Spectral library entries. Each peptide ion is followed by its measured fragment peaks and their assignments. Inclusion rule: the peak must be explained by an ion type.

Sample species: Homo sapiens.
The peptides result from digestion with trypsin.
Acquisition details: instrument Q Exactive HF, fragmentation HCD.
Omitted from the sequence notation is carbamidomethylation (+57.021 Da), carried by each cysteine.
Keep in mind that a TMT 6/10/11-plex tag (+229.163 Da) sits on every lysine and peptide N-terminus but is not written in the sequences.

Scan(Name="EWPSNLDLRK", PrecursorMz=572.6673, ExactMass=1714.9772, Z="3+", ms2=[
    (159.092,225,"immonium W"),
    (230.170,999,"cleaved tag"),
    (258.179,22,"y2-NH3++"),
    (281.124,22,"internal PSN-H2O"),
    (299.135,44,"internal PSN"),
    (314.721,41,"y3-NH3++"),
    (323.234,582,"y3++"),
    (331.218,131,"a1+"),
    (359.213,328,"b1+"),
    (376.276,424,"y1+"),
    (515.351,84,"y2-NH3+"),
    (517.297,103,"a2+"),
    (527.246,44,"internal PSNLD"),
    (545.292,272,"b2+"),
    (586.354,96,"y8++"),
    (628.434,82,"y3-NH3+"),
    (645.461,82,"y3+"),
    (679.393,57,"y9++"),
    (711.367,44,"b4-H2O+"),
    (729.377,28,"b4+"),
    (743.460,48,"y4-NH3+"),
    (843.419,76,"b5+"),
    (1071.530,100,"b7+"),
    (1074.645,23,"y7+"),
    (1154.675,23,"y8-NH3+"),
    (1171.701,85,"y8+")
])
Confidence in the match: confident

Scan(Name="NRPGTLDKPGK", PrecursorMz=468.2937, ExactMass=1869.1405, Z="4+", ms2=[
    (112.087,37,"immonium R-NH3"),
    (230.170,999,"cleaved tag"),
    (250.661,46,"b2++"),
    (265.679,35,"y3++"),
    (344.213,46,"b1+"),
    (376.276,230,"y1+"),
    (433.297,135,"y2+"),
    (444.308,138,"y4++"),
    (447.607,22,"b8+++"),
    (483.288,126,"b2-NH3+"),
    (492.278,223,"b7++"),
    (501.822,53,"y5++"),
    (530.351,331,"y3+"),
    (558.365,35,"y6++"),
    (637.363,46,"b4-NH3+"),
    (685.925,30,"y9++"),
    (738.409,38,"b5-NH3+"),
    (966.522,35,"b7-NH3+"),
    (983.548,100,"b7+")
])
Confidence in the match: confident

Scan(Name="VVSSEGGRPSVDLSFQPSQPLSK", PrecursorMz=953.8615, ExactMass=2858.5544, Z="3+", ms2=[
    (120.081,101,"immonium F"),
    (157.097,31,"internal PS-CO"),
    (167.082,33,"internal PS-H2O"),
    (185.092,52,"internal PS"),
    (230.170,999,"cleaved tag"),
    (276.134,35,"internal FQ"),
    (295.140,71,"internal QPS-H2O"),
    (298.176,26,"internal PLS"),
    (301.244,219,"a1+"),
    (313.151,82,"internal QPS"),
    (329.239,263,"b1+"),
    (376.276,263,"y1+"),
    (399.188,75,"internal PSVD"),
    (400.312,28,"a2+"),
    (428.307,131,"b2+"),
    (463.308,346,"y2+"),
    (501.282,61,"b8++"),
    (515.339,67,"b3+"),
    (576.392,87,"y3+"),
    (602.371,49,"b4+"),
    (655.434,40,"y4-H2O+"),
    (673.445,787,"y4+"),
    (700.373,272,"b12++"),
    (703.417,42,"a5+"),
    (731.414,90,"b5+"),
    (784.475,81,"y5-NH3+"),
    (791.425,26,"b14-H2O++"),
    (800.431,68,"b14++"),
    (845.458,41,"b7+"),
    (873.967,31,"b15++"),
    (874.466,40,"b15++ M+1"),
    (888.535,64,"y6+"),
    (929.488,26,"b16-NH3++"),
    (937.994,129,"b16++"),
    (938.495,176,"b16++ M+1"),
    (984.532,149,"b8-NH3+"),
    (985.588,293,"y7+"),
    (1085.063,27,"b19-H2O++"),
    (1094.072,24,"b19++"),
    (1094.566,42,"b19++ M+1"),
    (1266.168,47,"y22++"),
    (1382.720,26,"b12-NH3+"),
    (1399.740,82,"b12+"),
    (1460.828,26,"y11+"),
    (1461.835,26,"y11+ M+1"),
    (1846.986,63,"a16+"),
    (1874.984,55,"b16+")
])
Confidence in the match: confident